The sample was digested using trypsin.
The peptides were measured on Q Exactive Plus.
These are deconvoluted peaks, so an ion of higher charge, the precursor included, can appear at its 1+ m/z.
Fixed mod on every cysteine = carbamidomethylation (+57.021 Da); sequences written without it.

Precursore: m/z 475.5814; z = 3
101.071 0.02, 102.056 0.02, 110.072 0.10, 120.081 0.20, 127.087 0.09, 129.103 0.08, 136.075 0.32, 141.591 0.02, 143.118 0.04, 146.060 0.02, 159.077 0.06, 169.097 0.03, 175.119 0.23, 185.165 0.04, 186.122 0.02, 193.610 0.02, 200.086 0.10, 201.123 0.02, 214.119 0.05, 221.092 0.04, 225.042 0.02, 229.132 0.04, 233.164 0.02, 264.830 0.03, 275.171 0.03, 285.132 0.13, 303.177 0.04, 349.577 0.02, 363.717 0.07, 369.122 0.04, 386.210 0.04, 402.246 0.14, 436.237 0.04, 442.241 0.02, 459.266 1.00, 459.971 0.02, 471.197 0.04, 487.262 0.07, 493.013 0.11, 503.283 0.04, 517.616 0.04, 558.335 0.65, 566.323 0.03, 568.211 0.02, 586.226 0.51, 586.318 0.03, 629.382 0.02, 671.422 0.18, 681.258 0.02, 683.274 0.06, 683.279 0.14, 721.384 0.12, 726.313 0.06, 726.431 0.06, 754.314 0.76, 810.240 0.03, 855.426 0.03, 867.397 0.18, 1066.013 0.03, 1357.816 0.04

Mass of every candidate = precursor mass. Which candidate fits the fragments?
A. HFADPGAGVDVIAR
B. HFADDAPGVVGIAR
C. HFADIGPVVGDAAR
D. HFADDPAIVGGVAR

D, which is HFADDPAIVGGVAR.

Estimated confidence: 0.99
Marked peaks: y5 = 459.27, b7 = 754.31, y6 = 558.34, b5 = 586.23, y1 = 175.12, immonium F = 120.08, b8 = 867.40, y7 = 671.42, b6 = 683.28, y4 = 402.25, b2 = 285.13, immonium H = 110.07, internal VGG = 214.12, b4 = 471.20, y2-NH3 = 229.13, internal PA = 169.10, b5-H2O = 568.21, y5-NH3 = 442.24